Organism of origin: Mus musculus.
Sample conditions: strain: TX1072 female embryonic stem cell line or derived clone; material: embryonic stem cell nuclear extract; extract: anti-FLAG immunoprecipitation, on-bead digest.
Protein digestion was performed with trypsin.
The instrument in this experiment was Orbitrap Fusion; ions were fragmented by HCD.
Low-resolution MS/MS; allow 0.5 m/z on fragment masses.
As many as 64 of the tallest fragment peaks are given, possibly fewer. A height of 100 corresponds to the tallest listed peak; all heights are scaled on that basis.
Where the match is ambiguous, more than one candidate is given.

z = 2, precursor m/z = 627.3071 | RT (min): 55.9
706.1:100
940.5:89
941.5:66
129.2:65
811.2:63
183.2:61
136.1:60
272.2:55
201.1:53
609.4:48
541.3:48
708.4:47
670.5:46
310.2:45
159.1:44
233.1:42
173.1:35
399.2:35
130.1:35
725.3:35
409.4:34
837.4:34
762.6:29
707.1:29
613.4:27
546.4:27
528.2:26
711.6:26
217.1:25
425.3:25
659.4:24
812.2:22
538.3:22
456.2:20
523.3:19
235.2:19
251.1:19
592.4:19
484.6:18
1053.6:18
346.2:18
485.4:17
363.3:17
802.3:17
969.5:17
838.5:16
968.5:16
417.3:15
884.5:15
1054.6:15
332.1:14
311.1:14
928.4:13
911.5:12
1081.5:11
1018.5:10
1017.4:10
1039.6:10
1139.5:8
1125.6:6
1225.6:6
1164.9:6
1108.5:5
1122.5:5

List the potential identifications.
EAICEVALDYK - 0.99

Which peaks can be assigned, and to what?
129.2 -> y1-18 | 136.1 -> imm(Y) | 173.1 -> a2 | 183.2 -> b2-18 | 201.1 -> b2 | 310.2 -> y2 | 399.2 -> b4-18 | 417.3 -> b4 | 425.3 -> y3 | 528.2 -> b5-18 | 538.3 -> y4 | 546.4 -> b5 | 592.4 -> y5-17 | 609.4 -> y5 | 708.4 -> y6 | 837.4 -> y7 | 838.5 -> y7 isotope | 940.5 -> y8 | 941.5 -> y8 isotope | 1053.6 -> y9 | 1054.6 -> y9 isotope

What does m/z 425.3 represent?
The identity of the m/z 425.3 peak is y3: the last 3 residues (DYK), charge 1+.